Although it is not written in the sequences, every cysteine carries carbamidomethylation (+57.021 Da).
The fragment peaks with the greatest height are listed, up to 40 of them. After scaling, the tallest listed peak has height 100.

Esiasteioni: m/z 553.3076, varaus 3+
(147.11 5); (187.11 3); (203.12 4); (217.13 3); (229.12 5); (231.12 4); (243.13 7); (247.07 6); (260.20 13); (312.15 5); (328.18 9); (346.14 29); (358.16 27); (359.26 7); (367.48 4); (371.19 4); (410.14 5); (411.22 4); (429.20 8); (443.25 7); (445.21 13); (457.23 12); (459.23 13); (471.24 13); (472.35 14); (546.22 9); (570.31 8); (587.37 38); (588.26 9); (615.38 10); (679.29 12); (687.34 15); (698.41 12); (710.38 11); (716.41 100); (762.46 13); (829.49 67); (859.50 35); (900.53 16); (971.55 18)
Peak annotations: 147.11 y1, 260.20 y2, 359.26 y3, 472.35 y4, 587.37 y5, 716.41 y6, 829.49 y7, 900.53 y8, 346.14 b3, 445.21 b4, 687.34 b6, 698.41 y6-H2O, 187.11 a2, 203.12 int MV-CO, 229.12 int DL, 231.12 int MV, 243.13 int IE, 247.07 int DM, 328.18 int DLV, 358.16 int LED, 429.20 int ALED, 457.23 int EDLV, 459.23 int DMVI
Putative peptide: VDMVIEAALEDLVLK (99%)
PTMs: none; Chemical formula: C74H128N16O24S; Monoisotopic mass: 1656.9008 Da; Bonds covered: 11 of 14; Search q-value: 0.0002

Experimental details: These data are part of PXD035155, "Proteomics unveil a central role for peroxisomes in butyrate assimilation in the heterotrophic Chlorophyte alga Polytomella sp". The biological material was derived from Polytomella sp. SAG 198.80. The sample: strain: SAG 198.80; material: cells; medium: HBP medium with butyrate (1 gC/L); time: exponential growth phase. The protein sample was treated with trypsin for digestion. Which instrument? Q Exactive HF.